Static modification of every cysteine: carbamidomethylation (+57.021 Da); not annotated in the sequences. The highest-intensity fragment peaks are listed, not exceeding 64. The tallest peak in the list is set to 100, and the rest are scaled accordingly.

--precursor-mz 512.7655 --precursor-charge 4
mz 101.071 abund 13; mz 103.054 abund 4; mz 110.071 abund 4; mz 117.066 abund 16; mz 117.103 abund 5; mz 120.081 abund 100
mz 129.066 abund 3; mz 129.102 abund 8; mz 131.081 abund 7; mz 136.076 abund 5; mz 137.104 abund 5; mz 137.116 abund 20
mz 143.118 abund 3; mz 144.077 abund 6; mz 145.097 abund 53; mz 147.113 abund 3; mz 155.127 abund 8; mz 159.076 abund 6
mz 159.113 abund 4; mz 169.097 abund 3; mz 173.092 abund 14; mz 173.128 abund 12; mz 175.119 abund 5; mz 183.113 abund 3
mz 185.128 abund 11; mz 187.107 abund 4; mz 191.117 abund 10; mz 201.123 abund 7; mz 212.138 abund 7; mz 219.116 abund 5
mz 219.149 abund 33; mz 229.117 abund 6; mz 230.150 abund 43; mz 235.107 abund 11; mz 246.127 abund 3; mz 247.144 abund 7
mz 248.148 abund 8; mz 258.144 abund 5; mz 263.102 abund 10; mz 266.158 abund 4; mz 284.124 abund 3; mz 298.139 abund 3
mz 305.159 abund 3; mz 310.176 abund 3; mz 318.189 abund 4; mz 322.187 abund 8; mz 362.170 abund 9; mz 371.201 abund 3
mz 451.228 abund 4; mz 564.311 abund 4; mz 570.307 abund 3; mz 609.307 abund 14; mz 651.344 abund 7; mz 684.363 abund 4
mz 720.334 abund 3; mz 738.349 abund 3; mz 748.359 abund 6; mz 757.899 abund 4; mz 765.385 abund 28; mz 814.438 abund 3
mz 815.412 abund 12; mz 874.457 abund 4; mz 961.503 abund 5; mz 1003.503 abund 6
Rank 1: TAFVDFVEK(+8.01)EK(+8.01)EPNNEK(+8.01) (prob. 0.99)
Chemical formula: C72[13C]18H138N16[15N]6O31
Calculated monoisotopic mass: 2047.0324 Da
Cleavages seen: 10 of 16
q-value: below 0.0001
Precursor neutral mass: 2047.033 Da
Peak assignments:
120.081: imm(F)
137.116: y1-H2O
145.097: a2
155.127: y1
173.092: b2
266.158: y2-H2O
305.159: y5^2
362.170: FVD internal
570.307: y9^2
609.307: y5
684.363: y11^2
720.334: y6-H2O
738.349: y6
757.899: y12^2
815.412: y13^2
874.457: y7
1003.503: y8

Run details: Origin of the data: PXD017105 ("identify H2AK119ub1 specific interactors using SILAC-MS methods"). Taxon: Homo sapiens. Sample conditions: strain: HEK293T; material: nuclear extract pull-down; extract: mononucleosome pull-down, in-gel digest; bait: H2AK119ub1 mononucleosome and unmodified H2A mononucleosome mixed. Digestion enzyme: trypsin. Instrument used: Q Exactive. Fragmentation used: HCD.